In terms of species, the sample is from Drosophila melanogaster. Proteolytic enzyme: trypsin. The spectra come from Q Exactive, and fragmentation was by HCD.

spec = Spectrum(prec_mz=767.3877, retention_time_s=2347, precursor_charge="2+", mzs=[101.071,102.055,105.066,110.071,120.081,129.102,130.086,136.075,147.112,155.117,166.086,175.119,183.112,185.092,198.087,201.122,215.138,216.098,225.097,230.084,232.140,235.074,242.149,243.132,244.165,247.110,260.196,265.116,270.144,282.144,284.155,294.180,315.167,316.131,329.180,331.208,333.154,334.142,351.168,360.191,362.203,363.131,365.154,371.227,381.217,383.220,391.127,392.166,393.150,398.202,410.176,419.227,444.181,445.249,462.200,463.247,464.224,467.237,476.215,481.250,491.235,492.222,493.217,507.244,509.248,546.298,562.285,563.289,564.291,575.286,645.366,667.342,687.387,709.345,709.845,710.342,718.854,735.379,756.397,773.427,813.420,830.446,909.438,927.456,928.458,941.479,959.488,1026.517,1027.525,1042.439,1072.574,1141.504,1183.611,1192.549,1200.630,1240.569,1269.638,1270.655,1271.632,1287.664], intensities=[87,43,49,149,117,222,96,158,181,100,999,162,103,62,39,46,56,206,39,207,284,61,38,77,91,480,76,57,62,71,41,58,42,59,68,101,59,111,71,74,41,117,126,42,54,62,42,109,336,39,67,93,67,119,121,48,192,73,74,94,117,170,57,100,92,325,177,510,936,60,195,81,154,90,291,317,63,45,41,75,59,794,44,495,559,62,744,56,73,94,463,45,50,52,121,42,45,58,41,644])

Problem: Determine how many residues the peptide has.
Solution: Residues: 14.

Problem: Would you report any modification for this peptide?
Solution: Yes. Mods: oxidation on M2.

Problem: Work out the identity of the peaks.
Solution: y1 at 175.119, y2 at 232.140, y3 at 331.208, y4 at 445.249, y5 at 546.298, y6 at 645.366, y7 at 773.427, y8 at 830.446, y9 at 959.488, y10 at 1072.574, y11 at 1200.630, y12 at 1287.664, b2 at 247.110, b3 at 334.142, b4 at 462.200, b5 at 575.286, y7-NH3 at 756.397, y8-NH3 at 813.420, y9-H2O at 941.479, y11-NH3 at 1183.611, y13-NH3^2 at 709.345, b2-CH4SO at 183.112, b3-CH4SO at 270.144, b3-H2O at 316.131, b4-CH4SO at 398.202, internal-VTN at 315.167, internal-SQL at 329.180, internal-M[Oxidation]SQ at 363.131, internal-M[Oxidation]SQL at 476.215, Imm-Q at 101.071, Imm-E at 102.055

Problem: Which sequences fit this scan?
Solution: VM[Oxidation]SQLEGQVTNVGR
Est. probability: 0.99
Could also be: none

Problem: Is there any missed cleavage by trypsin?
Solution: None were missed.

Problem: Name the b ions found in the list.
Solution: b2, b3, b4 and b5.

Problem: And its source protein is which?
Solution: Nucleolar protein 10 (l(2)34Fd, Q9V3P2), residues 655 to 668.